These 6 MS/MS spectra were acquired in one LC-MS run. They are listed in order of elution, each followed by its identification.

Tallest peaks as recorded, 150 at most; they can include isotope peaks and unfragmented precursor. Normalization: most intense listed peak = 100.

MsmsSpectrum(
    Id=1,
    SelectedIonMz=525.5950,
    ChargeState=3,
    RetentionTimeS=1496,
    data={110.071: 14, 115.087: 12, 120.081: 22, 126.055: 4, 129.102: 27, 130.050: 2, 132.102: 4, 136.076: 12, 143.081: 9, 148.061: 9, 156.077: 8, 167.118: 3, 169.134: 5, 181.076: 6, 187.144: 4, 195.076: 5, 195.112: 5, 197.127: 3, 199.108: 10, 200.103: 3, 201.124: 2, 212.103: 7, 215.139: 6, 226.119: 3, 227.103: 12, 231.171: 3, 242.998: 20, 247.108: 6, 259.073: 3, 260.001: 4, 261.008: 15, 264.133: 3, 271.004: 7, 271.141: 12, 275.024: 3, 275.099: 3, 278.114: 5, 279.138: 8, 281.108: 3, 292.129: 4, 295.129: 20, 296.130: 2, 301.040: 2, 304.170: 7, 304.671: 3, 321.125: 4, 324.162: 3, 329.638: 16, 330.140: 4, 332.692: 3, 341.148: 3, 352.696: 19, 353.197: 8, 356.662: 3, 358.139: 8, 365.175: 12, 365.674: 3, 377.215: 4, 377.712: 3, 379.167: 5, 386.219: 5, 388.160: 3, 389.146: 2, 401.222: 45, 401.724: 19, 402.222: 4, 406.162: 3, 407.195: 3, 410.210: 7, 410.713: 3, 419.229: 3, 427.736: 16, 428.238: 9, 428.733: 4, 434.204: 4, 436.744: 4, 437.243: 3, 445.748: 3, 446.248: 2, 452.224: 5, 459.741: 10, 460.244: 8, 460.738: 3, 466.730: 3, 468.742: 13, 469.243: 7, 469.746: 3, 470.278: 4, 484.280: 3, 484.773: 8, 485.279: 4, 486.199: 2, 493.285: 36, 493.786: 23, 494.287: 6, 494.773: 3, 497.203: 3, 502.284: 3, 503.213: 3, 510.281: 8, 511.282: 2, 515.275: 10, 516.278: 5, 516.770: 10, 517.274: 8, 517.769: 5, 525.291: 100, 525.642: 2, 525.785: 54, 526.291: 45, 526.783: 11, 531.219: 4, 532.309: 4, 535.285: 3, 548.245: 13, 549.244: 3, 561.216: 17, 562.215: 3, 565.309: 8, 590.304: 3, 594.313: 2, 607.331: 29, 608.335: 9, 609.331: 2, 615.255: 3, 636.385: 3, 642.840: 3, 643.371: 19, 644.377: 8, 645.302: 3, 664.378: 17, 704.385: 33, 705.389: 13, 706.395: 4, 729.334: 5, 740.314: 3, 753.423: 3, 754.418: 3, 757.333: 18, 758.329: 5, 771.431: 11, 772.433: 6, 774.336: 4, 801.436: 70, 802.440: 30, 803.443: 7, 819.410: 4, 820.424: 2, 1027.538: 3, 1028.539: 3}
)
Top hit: AAQYNPEPPPPRTH
Confidence in the match: 0.99
Molecular formula: C70H103N21O21
Precursor neutral mass: 1573.763 Da
Peak annotations: 801.436 y7, 401.222 y7++, 704.385 y6, 802.440 y7 isotope, 607.331 y5, 352.696 y6++, 401.724 y7++ isotope, 110.071 H immonium, 705.389 y6 isotope, 548.245 b5, 271.141 b3, 136.076 Y immonium, 115.087 a2, 608.335 y5 isotope, 143.081 b2, 510.281 y4, 353.197 y6++ isotope, 156.077 y1, 803.443 y7 2nd isotope, 304.170 y5++, 402.222 y7++ 2nd isotope, 434.204 b4, 774.336 b7, 706.395 y6 2nd isotope, 531.219 b5-NH3, 1027.538 y9, 341.148 NPE internal, 549.244 b5 isotope, 590.304 y5-NH3, 304.671 y5++ isotope, 1028.539 y9 isotope, 645.302 b6, 511.282 y4 isotope

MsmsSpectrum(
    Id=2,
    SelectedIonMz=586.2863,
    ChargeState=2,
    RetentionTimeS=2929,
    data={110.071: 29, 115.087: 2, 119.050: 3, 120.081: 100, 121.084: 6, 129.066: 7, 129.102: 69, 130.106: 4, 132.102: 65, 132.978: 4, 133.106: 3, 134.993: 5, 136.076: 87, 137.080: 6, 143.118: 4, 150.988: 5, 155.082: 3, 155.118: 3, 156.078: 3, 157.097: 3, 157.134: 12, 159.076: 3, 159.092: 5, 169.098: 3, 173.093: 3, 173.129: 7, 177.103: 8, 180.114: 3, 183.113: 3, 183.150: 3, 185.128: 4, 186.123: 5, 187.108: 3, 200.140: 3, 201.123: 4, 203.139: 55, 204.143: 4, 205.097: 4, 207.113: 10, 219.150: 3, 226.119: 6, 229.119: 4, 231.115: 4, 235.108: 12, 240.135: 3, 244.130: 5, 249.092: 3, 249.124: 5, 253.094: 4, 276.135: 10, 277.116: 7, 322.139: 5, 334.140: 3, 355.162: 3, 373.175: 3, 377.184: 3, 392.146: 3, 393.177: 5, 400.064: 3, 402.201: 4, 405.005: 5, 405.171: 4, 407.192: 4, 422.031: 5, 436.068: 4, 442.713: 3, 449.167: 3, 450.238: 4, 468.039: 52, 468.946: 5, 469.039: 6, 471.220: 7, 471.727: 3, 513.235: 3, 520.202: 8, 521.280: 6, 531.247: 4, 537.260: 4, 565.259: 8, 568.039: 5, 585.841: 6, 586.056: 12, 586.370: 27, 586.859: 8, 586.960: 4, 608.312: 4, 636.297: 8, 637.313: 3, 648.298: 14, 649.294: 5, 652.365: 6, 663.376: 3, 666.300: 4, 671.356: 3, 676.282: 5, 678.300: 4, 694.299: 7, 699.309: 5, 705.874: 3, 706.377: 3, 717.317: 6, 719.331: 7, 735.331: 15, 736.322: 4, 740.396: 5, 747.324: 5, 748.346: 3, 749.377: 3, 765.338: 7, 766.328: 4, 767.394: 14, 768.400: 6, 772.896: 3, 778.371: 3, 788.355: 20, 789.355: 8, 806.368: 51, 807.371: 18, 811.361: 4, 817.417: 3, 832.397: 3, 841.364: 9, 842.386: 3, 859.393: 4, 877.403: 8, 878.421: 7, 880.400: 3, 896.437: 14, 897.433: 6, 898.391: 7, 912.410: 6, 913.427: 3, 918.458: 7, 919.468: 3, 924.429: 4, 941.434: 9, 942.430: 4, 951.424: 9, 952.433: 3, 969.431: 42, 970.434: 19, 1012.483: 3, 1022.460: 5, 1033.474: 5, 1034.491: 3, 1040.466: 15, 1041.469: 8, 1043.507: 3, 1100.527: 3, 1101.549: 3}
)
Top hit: AGFEDKSAYAL
Confidence in the match: 0.99
Molecular formula: C53H78N12O18
Precursor neutral mass: 1170.558 Da
Peak annotations: 120.081 F immonium, 136.076 Y immonium, 132.102 y1, 203.139 y2, 806.368 b8, 969.431 b9, 788.355 b8-H2O, 970.434 b9 isotope, 807.371 b8 isotope, 1040.466 b10, 735.331 b7, 896.437 y8, 767.394 y7, 648.298 b6, 235.108 AY internal, 276.135 b3, 207.113 AY-CO internal, 951.424 b9-H2O, 941.434 a9, 177.103 GF-CO internal, 520.202 b5, 1041.469 b10 isotope, 789.355 b8-H2O isotope, 878.421 y8-H2O, 277.116 FE internal, 129.066 b2, 768.400 y7 isotope, 897.433 y8 isotope, 137.080 Y immonium isotope, 717.317 b7-H2O, 121.084 F immonium isotope, 652.365 y6, 249.124 FE-CO internal, 244.130 DK internal, 322.139 SAY internal, 393.177 SAYA internal, 1022.460 b10-H2O, 450.238 KSAY internal, 205.097 GF internal, 942.430 a9 isotope, 204.143 y2 isotope, 185.128 y2-H2O, 402.201 DKSA internal, 952.433 b9-H2O isotope, 159.076 SA internal, 778.371 a8, 749.377 y7-H2O, 334.140 GFE internal, 392.146 FED internal, 133.106 y1 isotope, 355.162 EDK-H2O internal, 1043.507 y9, 373.175 EDK internal, 1100.527 y10, 449.167 GFED internal

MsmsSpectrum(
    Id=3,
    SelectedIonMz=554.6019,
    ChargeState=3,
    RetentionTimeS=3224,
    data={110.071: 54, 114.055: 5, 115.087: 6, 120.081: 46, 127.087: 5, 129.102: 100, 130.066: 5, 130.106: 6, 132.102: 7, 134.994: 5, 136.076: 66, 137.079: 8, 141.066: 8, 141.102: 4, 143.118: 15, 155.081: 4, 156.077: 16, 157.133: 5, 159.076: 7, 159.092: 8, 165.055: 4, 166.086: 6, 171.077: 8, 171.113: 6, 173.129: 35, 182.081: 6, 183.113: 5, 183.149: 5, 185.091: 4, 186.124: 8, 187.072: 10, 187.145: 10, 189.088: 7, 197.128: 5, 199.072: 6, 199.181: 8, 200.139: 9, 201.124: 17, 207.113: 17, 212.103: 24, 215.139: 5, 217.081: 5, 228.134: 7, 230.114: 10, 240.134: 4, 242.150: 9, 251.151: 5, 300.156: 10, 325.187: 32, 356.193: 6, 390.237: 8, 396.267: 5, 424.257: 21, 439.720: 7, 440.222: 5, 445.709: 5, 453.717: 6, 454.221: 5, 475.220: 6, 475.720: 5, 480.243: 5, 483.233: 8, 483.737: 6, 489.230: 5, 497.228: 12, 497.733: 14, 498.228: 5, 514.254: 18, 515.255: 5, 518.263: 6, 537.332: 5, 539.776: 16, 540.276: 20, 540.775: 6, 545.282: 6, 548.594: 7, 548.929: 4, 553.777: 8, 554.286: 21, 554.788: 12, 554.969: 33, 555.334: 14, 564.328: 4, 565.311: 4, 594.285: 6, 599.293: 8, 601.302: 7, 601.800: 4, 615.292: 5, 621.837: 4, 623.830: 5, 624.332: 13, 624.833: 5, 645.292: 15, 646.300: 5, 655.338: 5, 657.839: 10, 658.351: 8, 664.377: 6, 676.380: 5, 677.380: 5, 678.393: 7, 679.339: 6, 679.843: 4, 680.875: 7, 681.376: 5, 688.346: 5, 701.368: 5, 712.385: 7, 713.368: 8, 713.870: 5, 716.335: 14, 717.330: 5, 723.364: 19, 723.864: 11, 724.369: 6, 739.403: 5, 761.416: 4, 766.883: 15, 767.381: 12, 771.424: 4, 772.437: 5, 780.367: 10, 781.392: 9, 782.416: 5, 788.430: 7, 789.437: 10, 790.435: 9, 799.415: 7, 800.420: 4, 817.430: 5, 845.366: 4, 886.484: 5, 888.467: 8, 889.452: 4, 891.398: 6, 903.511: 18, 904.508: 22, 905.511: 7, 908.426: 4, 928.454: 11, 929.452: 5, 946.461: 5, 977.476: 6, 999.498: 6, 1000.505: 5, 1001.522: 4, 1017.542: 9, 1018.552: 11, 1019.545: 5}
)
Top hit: ESMIRLSEAMARMH
Confidence in the match: 0.99
Molecular formula: C67H116N22O21S3
Precursor neutral mass: 1660.784 Da
Peak annotations: 110.071 H immonium, 723.364 y12++, 514.254 y4, 156.077 y1, 766.883 y13++, 645.292 y5, 716.335 y6, 497.228 y4-NH3, 767.381 y13++ isotope, 723.864 y12++ isotope, 928.454 b8-H2O, 657.839 y11++, 300.156 b5-H2O++, 713.368 b6-NH3, 599.293 b5-H2O, 548.594 p-H2O+++, 799.415 b7-H2O, 189.088 a2, 712.385 b6-H2O, 601.302 y10++, 724.369 y12++ 2nd isotope, 199.072 b2-H2O, 679.339 b12-H2O++, 999.498 b9-H2O, 1000.505 b9-H2O isotope, 646.300 y5 isotope, 929.452 b8-H2O isotope, 498.228 y4-NH3 isotope, 515.255 y4 isotope, 817.430 b7, 688.346 b12++, 217.081 b2, 946.461 b8, 679.843 b12-H2O++ isotope, 800.420 b7-H2O isotope, 601.800 y10++ isotope, 548.929 p-H2O+++ isotope, 845.366 y7

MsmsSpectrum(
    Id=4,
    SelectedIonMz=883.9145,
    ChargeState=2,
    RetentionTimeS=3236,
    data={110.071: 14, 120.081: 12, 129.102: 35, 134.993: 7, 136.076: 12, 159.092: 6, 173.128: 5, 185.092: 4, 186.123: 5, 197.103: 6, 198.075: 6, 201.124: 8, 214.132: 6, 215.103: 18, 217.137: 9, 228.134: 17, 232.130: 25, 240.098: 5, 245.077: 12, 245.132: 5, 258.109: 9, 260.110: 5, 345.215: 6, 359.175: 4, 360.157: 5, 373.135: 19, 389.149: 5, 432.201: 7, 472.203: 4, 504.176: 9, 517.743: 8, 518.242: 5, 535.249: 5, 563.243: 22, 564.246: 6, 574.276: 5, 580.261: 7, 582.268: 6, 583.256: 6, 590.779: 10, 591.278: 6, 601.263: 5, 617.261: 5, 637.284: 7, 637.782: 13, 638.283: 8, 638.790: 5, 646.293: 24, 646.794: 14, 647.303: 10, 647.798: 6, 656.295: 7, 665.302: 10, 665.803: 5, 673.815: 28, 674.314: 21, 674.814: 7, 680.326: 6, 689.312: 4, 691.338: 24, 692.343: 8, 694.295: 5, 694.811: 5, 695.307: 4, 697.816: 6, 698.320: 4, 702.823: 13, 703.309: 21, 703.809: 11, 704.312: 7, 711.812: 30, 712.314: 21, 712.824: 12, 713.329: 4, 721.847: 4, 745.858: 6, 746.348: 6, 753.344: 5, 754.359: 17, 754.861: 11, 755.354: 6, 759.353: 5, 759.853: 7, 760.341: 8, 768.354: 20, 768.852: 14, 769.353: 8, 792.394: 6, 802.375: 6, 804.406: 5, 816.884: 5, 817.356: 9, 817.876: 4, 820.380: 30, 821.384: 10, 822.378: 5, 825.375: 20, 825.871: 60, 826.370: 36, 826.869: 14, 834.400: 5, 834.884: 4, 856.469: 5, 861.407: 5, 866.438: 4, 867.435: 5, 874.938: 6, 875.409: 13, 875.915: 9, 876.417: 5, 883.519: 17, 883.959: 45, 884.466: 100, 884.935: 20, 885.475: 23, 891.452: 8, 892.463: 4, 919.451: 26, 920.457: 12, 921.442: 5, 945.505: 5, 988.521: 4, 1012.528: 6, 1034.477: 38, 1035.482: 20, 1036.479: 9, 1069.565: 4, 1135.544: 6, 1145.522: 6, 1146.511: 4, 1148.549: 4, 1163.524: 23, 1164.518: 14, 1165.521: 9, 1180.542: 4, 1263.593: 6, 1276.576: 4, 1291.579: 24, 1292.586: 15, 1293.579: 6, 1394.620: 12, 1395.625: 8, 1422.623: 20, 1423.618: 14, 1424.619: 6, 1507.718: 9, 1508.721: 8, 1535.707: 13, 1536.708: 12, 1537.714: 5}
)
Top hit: GRMSMKEVDEQMLNV
Confidence in the match: 0.99
Molecular formula: C71H123N21O25S3
Precursor neutral mass: 1765.814 Da
Peak annotations: 1034.477 b9, 820.380 b7, 711.812 b12++, 919.451 b8, 232.130 y2, 691.338 b6, 1291.579 b11, 646.293 b11++, 1163.524 b10, 563.243 b5, 703.309 b12-NH3++, 712.314 b12++ isotope, 1035.482 b9 isotope, 1422.623 b12, 825.375 b14++, 768.354 b13++, 373.135 DEQ internal, 215.103 y2-NH3, 228.134 LN internal, 1292.586 b11 isotope, 646.794 b11++ isotope, 768.852 b13++ isotope, 1164.518 b10 isotope, 1423.618 b12 isotope, 875.409 p-NH3++, 1535.707 b13, 637.782 b11-NH3++, 702.823 y12-H2O++, 920.457 b8 isotope, 245.077 DE internal, 1536.708 b13 isotope, 1394.620 a12, 703.809 b12-NH3++ isotope, 821.384 b7 isotope, 1036.479 b9 2nd isotope, 258.109 EQ internal, 875.915 p-NH3++ isotope, 1507.718 a13, 217.137 ML-CO internal, 504.176 DEQM internal, 1165.521 b10 2nd isotope, 517.743 b9++, 769.353 b13++ 2nd isotope, 1395.625 a12 isotope, 891.452 a8, 638.283 b11-NH3++ isotope, 1508.721 a13 isotope, 692.343 b6 isotope, 637.284 b11-H2O++, 759.853 b13-H2O++ isotope, 432.201 b4, 704.312 b12-NH3++ 2nd isotope, 345.215 y3, 1145.522 b10-H2O, 214.132 b2, 1424.619 b12 2nd isotope, 1293.579 b11 2nd isotope, 564.246 b5 isotope, 582.268 b10++, 197.103 b2-NH3, 802.375 b7-H2O, 638.790 b11-NH3++ 2nd isotope, 759.353 b13-H2O++, 1537.714 b13 2nd isotope, 876.417 p-NH3++ 2nd isotope, 245.132 ML internal, 240.098 EQ-H2O internal, 535.249 a5, 389.149 EQM internal, 518.242 b9++ isotope, 359.175 MLN internal, 472.203 VDEQ internal, 892.463 a8 isotope

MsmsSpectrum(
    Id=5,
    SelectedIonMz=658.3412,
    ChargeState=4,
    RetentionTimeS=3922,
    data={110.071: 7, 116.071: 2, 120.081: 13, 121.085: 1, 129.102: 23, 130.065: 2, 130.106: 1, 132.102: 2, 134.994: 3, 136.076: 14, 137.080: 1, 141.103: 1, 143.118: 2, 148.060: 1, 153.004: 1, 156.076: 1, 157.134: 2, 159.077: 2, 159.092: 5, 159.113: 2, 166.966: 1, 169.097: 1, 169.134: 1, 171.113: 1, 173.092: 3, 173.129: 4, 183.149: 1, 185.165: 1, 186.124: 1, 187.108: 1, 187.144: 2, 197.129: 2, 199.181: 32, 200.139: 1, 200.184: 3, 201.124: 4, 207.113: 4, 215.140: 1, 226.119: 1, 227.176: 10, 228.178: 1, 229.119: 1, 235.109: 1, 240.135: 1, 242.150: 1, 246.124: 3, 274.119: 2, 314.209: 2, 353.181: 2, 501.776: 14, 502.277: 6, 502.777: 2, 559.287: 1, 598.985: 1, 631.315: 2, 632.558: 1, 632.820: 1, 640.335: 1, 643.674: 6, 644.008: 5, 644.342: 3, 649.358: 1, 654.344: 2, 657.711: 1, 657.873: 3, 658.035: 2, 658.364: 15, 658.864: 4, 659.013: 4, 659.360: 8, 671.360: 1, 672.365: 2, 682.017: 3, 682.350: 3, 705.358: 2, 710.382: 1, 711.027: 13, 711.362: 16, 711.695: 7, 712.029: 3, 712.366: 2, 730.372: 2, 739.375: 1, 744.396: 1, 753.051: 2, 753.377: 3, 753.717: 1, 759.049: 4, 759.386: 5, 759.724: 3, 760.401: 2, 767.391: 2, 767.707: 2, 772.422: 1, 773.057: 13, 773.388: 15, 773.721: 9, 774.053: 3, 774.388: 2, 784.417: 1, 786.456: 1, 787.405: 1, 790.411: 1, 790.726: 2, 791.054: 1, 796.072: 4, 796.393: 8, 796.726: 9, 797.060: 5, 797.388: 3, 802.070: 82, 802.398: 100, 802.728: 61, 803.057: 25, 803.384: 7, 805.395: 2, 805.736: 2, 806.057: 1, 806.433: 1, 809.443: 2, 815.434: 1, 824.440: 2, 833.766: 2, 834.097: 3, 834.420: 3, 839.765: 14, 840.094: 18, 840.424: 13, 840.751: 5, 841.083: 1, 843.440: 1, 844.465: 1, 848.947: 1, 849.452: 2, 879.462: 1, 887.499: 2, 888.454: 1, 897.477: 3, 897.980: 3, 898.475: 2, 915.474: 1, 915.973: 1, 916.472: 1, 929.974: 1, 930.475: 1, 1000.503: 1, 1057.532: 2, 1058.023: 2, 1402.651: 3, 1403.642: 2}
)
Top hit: LLSWSDNWREILDSKRGAAQRE
Confidence in the match: 0.99
Molecular formula: C114H180N36O36
Precursor neutral mass: 2629.336 Da
Peak annotations: 802.398 y20+++ isotope, 802.070 y20+++, 802.728 y20+++ 2nd isotope, 199.181 a2, 803.057 y20+++ 3rd isotope, 840.094 y21+++ isotope, 711.362 y18+++ isotope, 773.388 y19+++ isotope, 501.776 y9++, 839.765 y21+++, 711.027 y18+++, 773.057 y19+++, 840.424 y21+++ 2nd isotope, 227.176 b2, 773.721 y19+++ 2nd isotope, 711.695 y18+++ 2nd isotope, 502.277 y9++ isotope, 643.674 y16+++, 644.008 y16+++ isotope, 840.751 y21+++ 3rd isotope, 159.092 W immonium, 201.124 LS internal, 173.129 LS-CO internal, 246.124 SW-CO internal, 200.184 a2 isotope, 774.053 y19+++ 3rd isotope, 644.342 y16+++ 2nd isotope, 682.350 y17+++ isotope, 712.029 y18+++ 3rd isotope, 682.017 y17+++, 274.119 SW internal, 1057.532 y18-NH3++, 672.365 y12++, 314.209 b3, 631.315 y6, 502.777 y9++ 2nd isotope, 228.178 b2 isotope, 559.287 y10++, 787.405 y7, 806.433 y14-NH3++, 229.119 LD internal, 148.060 y1

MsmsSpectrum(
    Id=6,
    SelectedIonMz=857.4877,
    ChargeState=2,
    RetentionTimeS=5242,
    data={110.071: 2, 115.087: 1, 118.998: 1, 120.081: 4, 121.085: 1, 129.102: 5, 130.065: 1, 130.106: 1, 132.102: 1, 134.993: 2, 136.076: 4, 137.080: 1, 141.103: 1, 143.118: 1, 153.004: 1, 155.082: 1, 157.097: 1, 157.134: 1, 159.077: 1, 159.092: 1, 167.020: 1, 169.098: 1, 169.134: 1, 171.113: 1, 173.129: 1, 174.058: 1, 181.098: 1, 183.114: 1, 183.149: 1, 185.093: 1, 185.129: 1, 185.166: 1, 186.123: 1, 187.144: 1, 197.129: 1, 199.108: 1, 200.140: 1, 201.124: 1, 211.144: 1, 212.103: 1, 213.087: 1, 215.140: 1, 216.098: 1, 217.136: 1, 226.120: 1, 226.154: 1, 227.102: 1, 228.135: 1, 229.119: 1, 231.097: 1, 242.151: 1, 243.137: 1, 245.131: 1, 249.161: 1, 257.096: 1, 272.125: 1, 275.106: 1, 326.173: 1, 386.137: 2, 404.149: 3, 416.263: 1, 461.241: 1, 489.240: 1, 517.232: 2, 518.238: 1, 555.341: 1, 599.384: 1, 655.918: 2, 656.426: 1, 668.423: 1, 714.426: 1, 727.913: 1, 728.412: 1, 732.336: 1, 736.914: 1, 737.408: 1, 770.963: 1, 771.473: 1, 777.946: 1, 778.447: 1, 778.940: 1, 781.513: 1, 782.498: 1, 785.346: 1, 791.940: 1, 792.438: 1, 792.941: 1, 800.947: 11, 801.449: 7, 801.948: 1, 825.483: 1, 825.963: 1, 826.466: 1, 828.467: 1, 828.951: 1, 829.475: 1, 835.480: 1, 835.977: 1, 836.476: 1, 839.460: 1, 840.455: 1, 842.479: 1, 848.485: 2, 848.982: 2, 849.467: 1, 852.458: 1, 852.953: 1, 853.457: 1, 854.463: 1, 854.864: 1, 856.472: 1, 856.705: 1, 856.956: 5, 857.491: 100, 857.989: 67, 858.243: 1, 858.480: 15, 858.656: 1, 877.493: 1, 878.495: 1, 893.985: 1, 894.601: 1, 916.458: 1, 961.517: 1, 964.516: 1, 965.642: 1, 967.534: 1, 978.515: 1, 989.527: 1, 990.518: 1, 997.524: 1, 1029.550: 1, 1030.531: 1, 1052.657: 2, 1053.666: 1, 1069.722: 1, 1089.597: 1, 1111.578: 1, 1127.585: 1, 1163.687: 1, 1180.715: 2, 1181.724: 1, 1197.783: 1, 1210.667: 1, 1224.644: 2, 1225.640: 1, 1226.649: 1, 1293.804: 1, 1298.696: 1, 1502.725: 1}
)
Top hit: [Acetyl]-MTELQSALLLRRQL
Confidence in the match: 0.99
Molecular formula: C74H132N22O22S
Precursor neutral mass: 1712.961 Da
Peak annotations: 857.491 p++, 857.989 p++ isotope, 404.149 b3, 1052.657 y9-NH3, 1180.715 y10-NH3, 655.918 y11++, 386.137 b3-H2O, 848.485 p-H2O++, 848.982 p-H2O++ isotope, 517.232 b4, 727.913 b12++, 781.513 y6-NH3, 668.423 y5-NH3, 275.106 b2, 1181.724 y10-NH3 isotope, 1053.666 y9-NH3 isotope, 792.438 b13++ isotope, 791.940 b13++, 728.412 b12++ isotope, 1293.804 y11-NH3, 555.341 y4-NH3, 785.346 b7-H2O, 257.096 b2-H2O, 416.263 y3, 770.963 y13++, 242.151 y2-H2O, 174.058 b1, 489.240 a4, 518.238 b4 isotope, 792.941 b13++ 2nd isotope, 243.137 y2-NH3, 132.102 y1

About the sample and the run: The study's record names Escherichia coli and Homo sapiens. Recorded for this sample: strain: A549; material: cells. The spectra come from peptides that were not subjected to protease digestion. Fragmentation was carried out by HCD, with Orbitrap Exploris 480 as the instrument.